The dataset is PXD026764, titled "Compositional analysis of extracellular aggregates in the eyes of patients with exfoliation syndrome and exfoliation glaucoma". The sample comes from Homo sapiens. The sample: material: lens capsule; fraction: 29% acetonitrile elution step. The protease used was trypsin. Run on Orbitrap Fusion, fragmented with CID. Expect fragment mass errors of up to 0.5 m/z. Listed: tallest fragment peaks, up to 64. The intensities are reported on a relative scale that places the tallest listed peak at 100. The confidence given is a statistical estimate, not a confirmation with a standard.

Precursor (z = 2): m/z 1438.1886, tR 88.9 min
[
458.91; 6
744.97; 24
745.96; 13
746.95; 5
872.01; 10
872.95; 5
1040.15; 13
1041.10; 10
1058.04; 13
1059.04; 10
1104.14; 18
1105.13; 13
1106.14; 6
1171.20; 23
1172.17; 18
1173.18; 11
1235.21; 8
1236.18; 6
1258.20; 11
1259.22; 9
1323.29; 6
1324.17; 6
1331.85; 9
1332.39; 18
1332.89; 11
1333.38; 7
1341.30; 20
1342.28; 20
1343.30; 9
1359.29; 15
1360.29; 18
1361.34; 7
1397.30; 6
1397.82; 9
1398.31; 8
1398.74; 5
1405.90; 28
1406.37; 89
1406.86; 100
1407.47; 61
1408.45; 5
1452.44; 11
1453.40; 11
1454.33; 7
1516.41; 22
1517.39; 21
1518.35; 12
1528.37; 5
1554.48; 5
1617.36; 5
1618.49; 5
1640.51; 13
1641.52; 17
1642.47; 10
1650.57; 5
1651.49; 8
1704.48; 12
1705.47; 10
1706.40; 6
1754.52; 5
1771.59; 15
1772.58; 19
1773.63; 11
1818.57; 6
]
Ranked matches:
1) (+229.16)-NDYSYWLSTPALMPM(+15.99)N(+0.98)MAPITGR | 0.40
2) (+229.16)-NDYSYWLSTPALMP(+15.99)MN(+0.98)MAPITGR | 0.20
3) (+229.16)-NDYSYWLSTPALMPMN(+0.98)M(+15.99)APITGR | 0.15
The site of the modification is ambiguous.
Neutral mass: 2874.363 Da
Labelled peaks (top candidate): 458.91 -> b2, 744.97 -> y7, 745.96 -> y7 13C, 872.01 -> b5, 872.95 -> b5 13C, 1040.15 -> b6-H2O, 1058.04 -> b6, 1059.04 -> b6 13C, 1104.14 -> y10, 1105.13 -> y10 13C, 1171.20 -> b7, 1172.17 -> b7 13C, 1235.21 -> y11, 1236.18 -> y11 13C, 1258.20 -> b8, 1259.22 -> b8 13C, 1341.30 -> b9-H2O, 1342.28 -> b9-NH3, 1343.30 -> b9-NH3 13C, 1359.29 -> b9, 1516.41 -> y14, 1517.39 -> y14 13C, 1617.36 -> y15, 1618.49 -> y15 13C, 1640.51 -> b12, 1704.48 -> y16, 1705.47 -> y16 13C, 1754.52 -> b13-NH3, 1771.59 -> b13, 1772.58 -> b13 13C